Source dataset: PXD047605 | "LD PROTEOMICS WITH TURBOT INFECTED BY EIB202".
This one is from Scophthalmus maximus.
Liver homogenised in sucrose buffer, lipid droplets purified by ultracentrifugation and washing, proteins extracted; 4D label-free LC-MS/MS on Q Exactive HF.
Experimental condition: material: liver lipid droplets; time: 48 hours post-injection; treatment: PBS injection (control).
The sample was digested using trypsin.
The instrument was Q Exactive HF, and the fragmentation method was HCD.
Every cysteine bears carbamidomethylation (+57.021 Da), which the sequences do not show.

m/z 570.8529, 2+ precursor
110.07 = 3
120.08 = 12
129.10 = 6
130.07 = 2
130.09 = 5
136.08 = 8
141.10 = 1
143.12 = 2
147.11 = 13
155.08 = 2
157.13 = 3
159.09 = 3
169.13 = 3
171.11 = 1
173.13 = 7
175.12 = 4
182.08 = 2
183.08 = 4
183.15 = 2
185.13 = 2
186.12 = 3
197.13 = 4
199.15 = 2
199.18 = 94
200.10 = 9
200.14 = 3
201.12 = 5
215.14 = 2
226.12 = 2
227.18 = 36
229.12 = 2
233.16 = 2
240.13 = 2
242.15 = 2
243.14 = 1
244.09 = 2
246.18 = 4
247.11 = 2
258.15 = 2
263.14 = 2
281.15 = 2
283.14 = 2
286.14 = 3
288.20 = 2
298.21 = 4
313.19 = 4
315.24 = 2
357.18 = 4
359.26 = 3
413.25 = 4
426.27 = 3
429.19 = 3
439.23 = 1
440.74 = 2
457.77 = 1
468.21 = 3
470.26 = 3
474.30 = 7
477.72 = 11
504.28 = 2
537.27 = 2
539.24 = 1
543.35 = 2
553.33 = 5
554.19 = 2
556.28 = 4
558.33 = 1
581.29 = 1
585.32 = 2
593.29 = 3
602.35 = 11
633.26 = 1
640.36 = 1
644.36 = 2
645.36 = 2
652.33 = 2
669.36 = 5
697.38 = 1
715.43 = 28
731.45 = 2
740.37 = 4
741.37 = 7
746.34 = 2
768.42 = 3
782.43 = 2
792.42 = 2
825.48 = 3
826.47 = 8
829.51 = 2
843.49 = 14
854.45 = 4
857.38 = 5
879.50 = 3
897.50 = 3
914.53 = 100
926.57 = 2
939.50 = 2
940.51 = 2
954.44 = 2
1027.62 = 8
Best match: LIAQLQDLVK
Estimated probability: 99%
PTMs: none | Elemental formula: C52H93N13O15 | Error: -0.1 ppm | Precursor neutral mass: 1139.691 Da
Identified fragments: 914.53 -> y(8), 199.18 -> a(2), 227.18 -> b(2), 715.43 -> y(6), 843.49 -> y(7), 147.11 -> y(1), 602.35 -> y(5), 200.10 -> internal-AQ, 826.47 -> y(7)-NH3, 1027.62 -> y(9), 474.30 -> y(4), 129.10 -> y(1)-H2O, 201.12 -> internal-DL-CO, 130.09 -> y(1)-NH3, 357.18 -> internal-LQD, 313.19 -> internal-IAQ, 298.21 -> b(3), 246.18 -> y(2), 413.25 -> y(7)-H2O++, 897.50 -> y(8)-NH3, 359.26 -> y(3), 157.13 -> internal-IA-CO, 825.48 -> y(7)-H2O, 470.26 -> internal-LQDL, 426.27 -> b(4), 242.15 -> internal-QL, 229.12 -> internal-DL, 185.13 -> internal-IA, 585.32 -> y(5)-NH3, 244.09 -> internal-QD, 457.77 -> y(8)++